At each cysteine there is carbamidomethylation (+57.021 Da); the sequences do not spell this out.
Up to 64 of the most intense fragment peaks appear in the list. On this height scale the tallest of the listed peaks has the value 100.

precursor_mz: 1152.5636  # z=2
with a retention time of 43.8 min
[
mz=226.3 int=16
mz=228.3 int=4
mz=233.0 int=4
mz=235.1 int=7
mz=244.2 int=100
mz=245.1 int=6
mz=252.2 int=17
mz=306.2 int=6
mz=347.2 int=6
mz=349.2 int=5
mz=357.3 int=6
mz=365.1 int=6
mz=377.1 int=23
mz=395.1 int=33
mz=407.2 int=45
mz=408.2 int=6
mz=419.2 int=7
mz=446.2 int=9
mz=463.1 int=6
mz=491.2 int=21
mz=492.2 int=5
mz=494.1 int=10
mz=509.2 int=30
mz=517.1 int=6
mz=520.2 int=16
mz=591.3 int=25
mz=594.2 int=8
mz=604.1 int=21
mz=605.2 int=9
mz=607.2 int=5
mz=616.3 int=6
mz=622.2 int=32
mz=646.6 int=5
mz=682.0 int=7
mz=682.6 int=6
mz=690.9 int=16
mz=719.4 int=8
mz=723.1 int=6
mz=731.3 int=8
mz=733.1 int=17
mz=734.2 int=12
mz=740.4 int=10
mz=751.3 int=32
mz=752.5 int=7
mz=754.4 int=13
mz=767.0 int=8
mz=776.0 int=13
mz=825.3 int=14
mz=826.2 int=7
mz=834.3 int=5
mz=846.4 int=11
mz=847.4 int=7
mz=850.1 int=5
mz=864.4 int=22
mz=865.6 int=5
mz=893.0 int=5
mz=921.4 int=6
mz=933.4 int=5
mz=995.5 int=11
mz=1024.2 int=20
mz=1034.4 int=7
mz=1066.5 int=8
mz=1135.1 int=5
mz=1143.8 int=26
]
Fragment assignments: y2 +PK at 244.2, y3 +Y at 407.2, y4 +L at 520.2, y5 +A at 591.3, y6 +Y at 754.4, y7 +A at 825.3, y9 +AV at 995.5, y18++ at 1024.2, b3 +EQH at 395.1, b4 +N at 509.2, b5 +L at 622.2, b6 +E at 751.3, b7 +I at 864.4, b9 +SD at 1066.5, b12++ +QDA at 690.9, b13++ +V at 740.4, b14++ +A at 776.0, b3-H2O at 377.1, b4-H2O at 491.2, b5-H2O at 604.1, b6-H2O at 733.1, b7-H2O at 846.4, b8-H2O at 933.4, a5 at 594.2, p-H2O++ at 1143.8, y3 M+1 at 408.2, b6 M+1 at 752.5, y7 M+1 at 826.2
Proposed sequence: EQHNLEISDQDAVAYALYPK
Estimated confidence: 0.99
Formula: C102H154N26O35 | Precursor error: +2.5 ppm | Bonds covered: 15 of 19 | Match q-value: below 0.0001 | Order not fixed by the main ion series: E1-Q2, S8-D9, Q10-D11, P19-K20

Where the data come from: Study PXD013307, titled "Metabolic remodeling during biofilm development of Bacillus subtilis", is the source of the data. The sample was obtained from Bacillus subtilis subsp. subtilis NCIB 3610 = ATCC 6051 = DSM 10. The sample: strain: NCIB 3610; material: pellicle biofilm cells; time: 28 h. The digest was prepared with trypsin. How were the ions fragmented? By HCD. Expect fragment mass errors of up to 0.5 m/z.